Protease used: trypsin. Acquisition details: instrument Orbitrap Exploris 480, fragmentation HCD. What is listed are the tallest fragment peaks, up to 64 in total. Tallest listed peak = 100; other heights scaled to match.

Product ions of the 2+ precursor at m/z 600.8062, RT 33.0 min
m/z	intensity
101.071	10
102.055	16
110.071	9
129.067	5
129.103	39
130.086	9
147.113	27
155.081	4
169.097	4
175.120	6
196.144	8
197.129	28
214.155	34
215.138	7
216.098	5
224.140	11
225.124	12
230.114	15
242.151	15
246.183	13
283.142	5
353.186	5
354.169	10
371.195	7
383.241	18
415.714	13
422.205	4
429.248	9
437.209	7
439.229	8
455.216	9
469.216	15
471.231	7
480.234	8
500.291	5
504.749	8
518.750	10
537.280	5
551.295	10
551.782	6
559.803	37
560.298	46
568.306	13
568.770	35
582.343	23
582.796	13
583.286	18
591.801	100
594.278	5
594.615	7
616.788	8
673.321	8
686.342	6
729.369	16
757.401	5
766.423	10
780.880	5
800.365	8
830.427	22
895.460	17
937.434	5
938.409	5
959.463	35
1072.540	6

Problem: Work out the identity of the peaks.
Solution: {"147.113": "y1 +K", "246.183": "y2 +V", "383.241": "y3 +H", "582.343": "y5 +AQ", "729.369": "y6 +M(ox)", "830.427": "y7 +T", "415.714": "y7++", "959.463": "y8 +E", "480.234": "y8++", "1072.540": "y9 +L", "242.151": "b2 +QL", "371.195": "b3 +E", "129.103": "y1-H2O", "130.086": "y1-NH3", "766.423": "y7-CH4SO", "895.460": "y8-CH4SO", "471.231": "y8-H2O++", "224.140": "b2-H2O", "225.124": "b2-NH3", "353.186": "b3-H2O", "354.169": "b3-NH3", "455.216": "b4-NH3", "800.365": "b7-H2O", "937.434": "b8-H2O", "938.409": "b8-NH3", "469.216": "b8-H2O++", "518.750": "b9-H2O++", "101.071": "a1", "214.155": "a2", "591.801": "parent-H2O++", "102.055": "immonium E", "110.071": "immonium H"}

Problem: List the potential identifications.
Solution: QLETM(ox)AQHVK
Reliability: very high
Alternatives: nothing close